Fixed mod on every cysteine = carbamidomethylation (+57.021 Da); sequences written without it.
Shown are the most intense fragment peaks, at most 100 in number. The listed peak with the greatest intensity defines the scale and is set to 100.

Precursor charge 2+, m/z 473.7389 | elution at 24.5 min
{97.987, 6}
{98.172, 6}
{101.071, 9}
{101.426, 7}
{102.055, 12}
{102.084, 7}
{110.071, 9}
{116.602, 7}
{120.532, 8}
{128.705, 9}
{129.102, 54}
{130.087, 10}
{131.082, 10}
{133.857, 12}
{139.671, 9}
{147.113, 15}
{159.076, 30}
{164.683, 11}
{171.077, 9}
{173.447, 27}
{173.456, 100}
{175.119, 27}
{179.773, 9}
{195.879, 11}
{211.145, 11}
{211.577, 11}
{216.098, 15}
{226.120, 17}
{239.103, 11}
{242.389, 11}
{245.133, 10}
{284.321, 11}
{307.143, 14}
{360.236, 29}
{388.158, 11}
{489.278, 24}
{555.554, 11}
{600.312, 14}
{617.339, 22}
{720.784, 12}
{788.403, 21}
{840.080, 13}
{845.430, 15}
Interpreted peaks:
- y1, 175.119
- y3, 360.236
- y4, 489.278
- y5, 617.339
- y7, 788.403
- y8, 845.430
- b2, 159.076
- b3, 216.098
- y5-17, 600.312
- a2, 131.082
- imm(Q), 101.071
- imm(E), 102.055
Proposed peptide: TGGNQEGKR
Conf.: 0.99
Lower-ranked matches: none in contention
Molecular formula: C36H63N15O15
Monoisotopic mass: 945.4628 Da
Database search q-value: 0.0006
Organism: Fusobacterium nucleatum
Observed mass: 945.463 Da
Order taken from the database: G7-K8

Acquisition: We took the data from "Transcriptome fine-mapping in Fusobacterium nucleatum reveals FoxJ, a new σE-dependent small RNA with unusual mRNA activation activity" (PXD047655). Sample organism: Fusobacterium nucleatum subsp. nucleatum ATCC 23726. Conditions of this sample: strain: ATCC 23726; material: cells; genome: NZ_CP028109.1. Protease: trypsin. Which instrument and fragmentation? Orbitrap Fusion and HCD.